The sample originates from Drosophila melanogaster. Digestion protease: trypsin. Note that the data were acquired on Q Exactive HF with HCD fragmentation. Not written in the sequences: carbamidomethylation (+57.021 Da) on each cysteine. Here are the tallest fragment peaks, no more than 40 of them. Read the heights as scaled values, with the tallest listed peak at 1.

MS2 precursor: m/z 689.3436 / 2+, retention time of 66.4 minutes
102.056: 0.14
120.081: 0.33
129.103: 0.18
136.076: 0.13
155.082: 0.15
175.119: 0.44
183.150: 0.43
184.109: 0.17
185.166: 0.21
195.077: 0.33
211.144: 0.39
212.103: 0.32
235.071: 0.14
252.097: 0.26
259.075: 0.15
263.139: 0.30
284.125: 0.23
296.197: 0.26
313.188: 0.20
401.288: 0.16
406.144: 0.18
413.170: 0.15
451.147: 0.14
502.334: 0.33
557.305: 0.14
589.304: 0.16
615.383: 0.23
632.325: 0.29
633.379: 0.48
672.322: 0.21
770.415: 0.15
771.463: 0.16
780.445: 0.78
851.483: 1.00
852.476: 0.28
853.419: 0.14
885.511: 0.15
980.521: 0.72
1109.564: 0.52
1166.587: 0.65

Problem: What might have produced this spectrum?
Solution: {"NPGEEAFMTLLR": "99%"}

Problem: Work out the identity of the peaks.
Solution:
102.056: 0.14 immonium E
120.081: 0.33 immonium F
129.103: 0.18 none
136.076: 0.13 none
155.082: 0.15 internal PG
175.119: 0.44 y1
183.150: 0.43 none
184.109: 0.17 a2
185.166: 0.21 none
195.077: 0.33 b2-NH3
211.144: 0.39 none
212.103: 0.32 b2
235.071: 0.14 none
252.097: 0.26 b3-NH3
259.075: 0.15 none
263.139: 0.30 none
284.125: 0.23 internal PGE
296.197: 0.26 none
313.188: 0.20 none
401.288: 0.16 y3
406.144: 0.18 none
413.170: 0.15 internal PGEE
451.147: 0.14 none
502.334: 0.33 y4
557.305: 0.14 none
589.304: 0.16 none
615.383: 0.23 none
632.325: 0.29 y11++
633.379: 0.48 y5
672.322: 0.21 none
770.415: 0.15 none
771.463: 0.16 none
780.445: 0.78 y6
851.483: 1.00 y7
852.476: 0.28 none
853.419: 0.14 none
885.511: 0.15 none
980.521: 0.72 y8
1109.564: 0.52 y9
1166.587: 0.65 y10

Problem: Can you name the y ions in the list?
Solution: y1, y3, y4, y5, y6, y7, y8, y9, y10 and y11.